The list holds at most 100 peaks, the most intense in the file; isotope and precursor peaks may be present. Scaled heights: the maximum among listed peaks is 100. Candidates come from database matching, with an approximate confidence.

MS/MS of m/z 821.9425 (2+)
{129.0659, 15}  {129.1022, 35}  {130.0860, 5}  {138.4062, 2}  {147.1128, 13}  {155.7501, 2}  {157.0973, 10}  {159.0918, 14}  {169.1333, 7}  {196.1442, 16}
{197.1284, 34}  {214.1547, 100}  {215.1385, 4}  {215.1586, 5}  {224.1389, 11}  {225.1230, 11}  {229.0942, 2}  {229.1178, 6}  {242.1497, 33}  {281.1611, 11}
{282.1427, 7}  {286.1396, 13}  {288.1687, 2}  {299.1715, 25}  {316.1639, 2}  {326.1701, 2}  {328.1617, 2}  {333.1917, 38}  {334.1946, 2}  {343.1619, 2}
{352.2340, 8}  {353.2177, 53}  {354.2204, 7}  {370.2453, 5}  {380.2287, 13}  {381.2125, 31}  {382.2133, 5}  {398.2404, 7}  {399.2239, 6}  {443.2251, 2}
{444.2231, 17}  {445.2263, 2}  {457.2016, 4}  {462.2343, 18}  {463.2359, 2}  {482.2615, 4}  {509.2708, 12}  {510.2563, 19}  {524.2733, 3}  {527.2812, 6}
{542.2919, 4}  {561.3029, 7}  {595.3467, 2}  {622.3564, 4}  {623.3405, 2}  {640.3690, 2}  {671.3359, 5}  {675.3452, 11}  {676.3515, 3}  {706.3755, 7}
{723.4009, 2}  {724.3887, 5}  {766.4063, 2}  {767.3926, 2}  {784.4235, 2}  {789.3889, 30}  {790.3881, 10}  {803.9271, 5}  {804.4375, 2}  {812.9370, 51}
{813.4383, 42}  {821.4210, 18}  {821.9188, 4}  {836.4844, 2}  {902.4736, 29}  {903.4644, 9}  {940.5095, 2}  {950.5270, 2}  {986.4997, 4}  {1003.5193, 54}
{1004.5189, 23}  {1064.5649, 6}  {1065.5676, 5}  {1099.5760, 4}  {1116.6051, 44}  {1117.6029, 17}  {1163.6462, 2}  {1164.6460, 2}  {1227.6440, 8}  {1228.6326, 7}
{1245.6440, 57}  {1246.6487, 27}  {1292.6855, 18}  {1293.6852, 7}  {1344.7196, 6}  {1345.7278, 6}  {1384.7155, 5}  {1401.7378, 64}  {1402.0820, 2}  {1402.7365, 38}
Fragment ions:
129.1022: y1-H2O
130.0860: y1-NH3
147.1128: y1
157.0973: int GV
159.0918: imm(W)
197.1284: int LT-H2O
214.1547: a2
215.1385: int LT
215.1586: a2 iso1
224.1389: b2-H2O
225.1230: b2-NH3
229.0942: int NN
229.1178: int VE
242.1497: b2
281.1611: b3-H2O
282.1427: b3-NH3
286.1396: int GVE
299.1715: b3
316.1639: y2-NH3
328.1617: int NNV
333.1917: y2
334.1946: y2 iso1
343.1619: int NVE
370.2453: a4
380.2287: b4-H2O
381.2125: b4-NH3
382.2133: b4-NH3 iso1
398.2404: b4
399.2239: int IGVE
443.2251: y7-NH3++
444.2231: y3-H2O
445.2263: y3-H2O iso1
457.2016: int NNVE
462.2343: y3
463.2359: y3 iso1
509.2708: b5-H2O
510.2563: b5-NH3
527.2812: b5
561.3029: y4
622.3564: b6-H2O
623.3405: b6-NH3
640.3690: b6
675.3452: y5
676.3515: y5 iso1
723.4009: b7-H2O
724.3887: b7-NH3
789.3889: y6
790.3881: y6 iso1
812.9370: precursor-H2O++
813.4383: precursor-H2O++ iso1
836.4844: b8-H2O
902.4736: y7
950.5270: b9-H2O
986.4997: y8-NH3
1003.5193: y8
1004.5189: y8 iso1
1064.5649: b10-H2O
1065.5676: b10-H2O iso1
1099.5760: y9-NH3
1116.6051: y9
1117.6029: y9 iso1
1163.6462: b11-H2O
1164.6460: b11-H2O iso1
1227.6440: y10-H2O
1245.6440: y10
1246.6487: y10 iso1
1292.6855: b12-H2O
1293.6852: b12-H2O iso1
1344.7196: y11
1345.7278: y11 iso1
1384.7155: y12-NH3
1401.7378: y12
1402.7365: y12 iso1
Match: QIGVELTLNNVEWK
Reliability: 99%
Could also be: n/a
PTMs: none
Elemental formula: C74H119N19O23
Theoretical neutral mass: 1641.8726 Da
Precursor error: -1.3 ppm
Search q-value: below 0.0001
Order taken from the database: Q1-I2

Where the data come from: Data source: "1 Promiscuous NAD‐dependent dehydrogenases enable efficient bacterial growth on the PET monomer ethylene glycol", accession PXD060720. The material is from Paracoccus denitrificans SD1. Sample conditions: material: cells. The protein sample was treated with trypsin for digestion. Fragmentation: HCD; instrument: Orbitrap Exploris 480.